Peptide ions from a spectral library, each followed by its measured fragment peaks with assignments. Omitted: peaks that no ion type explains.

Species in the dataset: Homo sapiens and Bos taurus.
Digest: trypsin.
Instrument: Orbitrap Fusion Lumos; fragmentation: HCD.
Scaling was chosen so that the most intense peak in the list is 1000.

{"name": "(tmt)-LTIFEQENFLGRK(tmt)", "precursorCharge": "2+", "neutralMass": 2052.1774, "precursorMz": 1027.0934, "peaks": [[230.170, 1000, "tag ion"], [315.259, 239, "a1"], [343.254, 361, "b1"], [376.275, 204, "y1"], [444.301, 506, "b2"], [529.391, 66, "a3"], [557.385, 191, "b3"], [572.371, 111, "y3-NH3"], [685.456, 53, "y4-NH3"], [704.453, 105, "b4"], [832.523, 60, "y5-NH3"], [833.494, 78, "b5"], [946.568, 49, "y6-NH3"], [963.593, 63, "y6"], [1018.584, 86, "precursor-NH3^2"], [1019.085, 164, "precursor-NH3^2 13C"], [1090.597, 68, "b7"], [1349.733, 57, "y9"], [1496.809, 70, "y10"], [1609.898, 62, "y11"]]}
Estimated probability: 99%

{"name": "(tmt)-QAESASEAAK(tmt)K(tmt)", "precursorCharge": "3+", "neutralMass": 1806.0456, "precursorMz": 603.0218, "peaks": [[230.170, 1000, "tag ion"], [330.234, 235, "a1"], [358.229, 416, "b1"], [376.276, 284, "y1"], [429.266, 139, "b2"], [438.308, 174, "y4^2"], [530.313, 78, "a3"], [546.345, 92, "y6^2"], [558.309, 249, "b3"], [581.864, 71, "y7^2"], [597.348, 109, "precursor-NH3^3"], [625.380, 139, "y8^2"], [627.329, 71, "b4-H2O"], [645.341, 211, "b4"], [689.900, 115, "y9^2"], [716.378, 130, "b5"], [725.419, 294, "y10^2"], [733.534, 131, "y2"], [803.410, 149, "b6"], [804.571, 110, "y3"], [875.607, 141, "y4"], [904.455, 71, "a7"], [932.453, 239, "b7"], [1003.489, 190, "b8"], [1004.651, 61, "y5"], [1074.527, 107, "b9"], [1091.682, 178, "y6"], [1249.753, 117, "y8"], [1378.789, 83, "y9"], [1449.830, 68, "y10"]]}
Estimated probability: 99%

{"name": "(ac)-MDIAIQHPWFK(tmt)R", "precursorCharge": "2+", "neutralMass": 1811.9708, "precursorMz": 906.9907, "peaks": [[110.071, 146, "imm(H)"], [146.063, 63, "a1"], [157.133, 40, "int IA-CO"], [174.058, 138, "b1"], [175.118, 122, "y1"], [185.128, 34, "int IA"], [201.123, 117, "int DI-CO"], [229.118, 61, "int DI"], [230.170, 184, "tag ion"], [235.119, 47, "int HP"], [256.144, 39, "int PW-CO"], [284.139, 49, "int PW"], [289.085, 314, "b2"], [300.155, 63, "int DIA"], [374.174, 297, "a3"], [379.208, 34, "int IQH"], [402.169, 890, "b3"], [473.206, 683, "b4"], [515.350, 37, "y2-NH3"], [532.376, 47, "y2"], [550.320, 72, "y6^2"], [586.290, 110, "b5"], [662.418, 123, "y3-NH3"], [670.892, 34, "y8^2"], [679.445, 43, "y3"], [706.410, 58, "y9^2"], [762.953, 73, "y10^2"], [788.465, 77, "int PWFK(tmt)"], [848.495, 46, "y4-NH3"], [851.407, 49, "b7"], [865.524, 70, "y4"], [945.549, 426, "y5-NH3"], [962.575, 1000, "y5"], [1082.610, 51, "y6-NH3"], [1099.633, 294, "y6"], [1210.669, 161, "y7-NH3"], [1227.693, 189, "y7"], [1340.774, 111, "y8"], [1411.816, 129, "y9"]]}
Estimated probability: 99%

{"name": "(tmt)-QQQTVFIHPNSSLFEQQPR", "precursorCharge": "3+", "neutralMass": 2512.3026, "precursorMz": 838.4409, "peaks": [[110.071, 272, "imm(H)"], [120.081, 89, "imm(F)"], [175.119, 37, "y1"], [212.103, 76, "int PN"], [230.170, 224, "tag ion"], [235.119, 43, "int HP"], [255.145, 83, "y2-NH3"], [272.172, 78, "y2"], [299.135, 57, "int PNS"], [330.234, 43, "a1"], [358.229, 104, "b1"], [368.157, 45, "int EQQ-H2O"], [386.167, 29, "int EQQ"], [400.231, 42, "y3"], [486.288, 130, "b2"], [528.290, 150, "y4"], [586.351, 43, "a3"], [606.342, 27, "b8^2"], [614.347, 174, "b3"], [657.332, 84, "y5"], [687.399, 61, "a4"], [697.383, 145, "b4-H2O"], [711.350, 33, "y12-H2O^2"], [715.394, 420, "b4"], [786.468, 127, "a5"], [796.452, 75, "b5-H2O"], [804.401, 170, "y6"], [814.463, 742, "b5"], [917.485, 86, "y7"], [933.536, 178, "a6"], [944.506, 33, "b6-NH3"], [961.531, 942, "b6"], [1004.516, 124, "y8"], [1046.619, 78, "a7"], [1074.615, 365, "b7"], [1091.549, 199, "y9"], [1183.678, 29, "a8"], [1188.567, 71, "y10-NH3"], [1205.591, 203, "y10"], [1211.674, 57, "b8"], [1284.634, 50, "y11-H2O"], [1285.624, 106, "y11-NH3"], [1302.644, 1000, "y11"], [1439.704, 121, "y12"]]}
Estimated probability: 99%